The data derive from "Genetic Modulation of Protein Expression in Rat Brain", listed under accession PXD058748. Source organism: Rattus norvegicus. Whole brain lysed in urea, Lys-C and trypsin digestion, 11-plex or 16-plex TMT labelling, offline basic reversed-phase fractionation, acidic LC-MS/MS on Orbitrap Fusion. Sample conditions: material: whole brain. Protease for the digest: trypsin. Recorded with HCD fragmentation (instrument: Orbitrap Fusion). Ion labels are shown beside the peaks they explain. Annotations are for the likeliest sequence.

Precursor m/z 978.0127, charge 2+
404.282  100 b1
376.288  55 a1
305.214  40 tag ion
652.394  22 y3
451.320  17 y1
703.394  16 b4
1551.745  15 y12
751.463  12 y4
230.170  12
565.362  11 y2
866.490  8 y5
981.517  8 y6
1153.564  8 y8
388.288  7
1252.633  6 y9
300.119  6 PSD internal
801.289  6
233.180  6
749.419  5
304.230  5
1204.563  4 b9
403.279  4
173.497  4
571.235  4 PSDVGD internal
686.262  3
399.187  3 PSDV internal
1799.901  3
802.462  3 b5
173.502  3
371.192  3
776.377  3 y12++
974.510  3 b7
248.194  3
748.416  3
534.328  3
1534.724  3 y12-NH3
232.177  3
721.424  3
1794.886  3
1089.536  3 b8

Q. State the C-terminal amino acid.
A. K, that is, lysine.

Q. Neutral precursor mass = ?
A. Subtract 1.00728 from the m/z and multiply the result by 2: 1954.011 Da.

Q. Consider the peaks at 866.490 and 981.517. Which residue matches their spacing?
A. Observed difference: 115.027. Matching residue: aspartate (D). Residue mass: 115.027.

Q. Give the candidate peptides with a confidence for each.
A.
1) [+304.2071]-VPSDVGDDDVSNK[+304.2071]	0.99

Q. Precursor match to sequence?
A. Expected m/z 978.0143; deviation -1.6 ppm.

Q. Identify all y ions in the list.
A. y1, y2, y3, y4, y5, y6, y8, y9 and y12.